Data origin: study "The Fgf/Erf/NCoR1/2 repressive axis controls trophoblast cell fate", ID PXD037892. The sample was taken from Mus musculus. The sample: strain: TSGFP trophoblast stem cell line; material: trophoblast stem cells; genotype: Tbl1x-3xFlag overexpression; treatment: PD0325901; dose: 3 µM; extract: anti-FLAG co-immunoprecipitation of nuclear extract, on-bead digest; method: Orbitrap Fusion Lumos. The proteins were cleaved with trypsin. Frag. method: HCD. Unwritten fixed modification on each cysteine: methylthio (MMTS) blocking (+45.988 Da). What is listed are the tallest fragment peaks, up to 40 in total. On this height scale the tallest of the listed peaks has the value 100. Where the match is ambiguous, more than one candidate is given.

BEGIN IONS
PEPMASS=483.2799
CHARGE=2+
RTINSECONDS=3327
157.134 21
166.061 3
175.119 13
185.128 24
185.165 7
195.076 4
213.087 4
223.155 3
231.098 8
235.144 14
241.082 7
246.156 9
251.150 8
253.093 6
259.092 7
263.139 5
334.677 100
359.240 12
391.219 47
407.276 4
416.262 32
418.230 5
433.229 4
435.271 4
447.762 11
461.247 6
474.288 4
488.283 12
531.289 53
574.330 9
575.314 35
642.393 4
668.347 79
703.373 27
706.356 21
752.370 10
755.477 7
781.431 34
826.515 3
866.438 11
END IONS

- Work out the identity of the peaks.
  334.677 [y6++]; 668.347 [y6]; 531.289 [y5]; 391.219 [y7++]; 781.431 [y7]; 416.262 [y4]; 185.128 [b2]; 157.134 [a2]; 175.119 [y1]; 359.240 [y3]; 447.762 [y8++]; 246.156 [y2]; 251.150 [IH internal]; 253.093 [HD internal]; 407.276 [a4]; 435.271 [b4]; 223.155 [IH-CO internal]

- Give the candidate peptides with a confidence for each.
    ALIHDGLAR [0.99]

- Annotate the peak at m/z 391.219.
  m/z 391.219: y7++, the last 7 residues (IHDGLAR), charge 2+.

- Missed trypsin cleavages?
  No, none.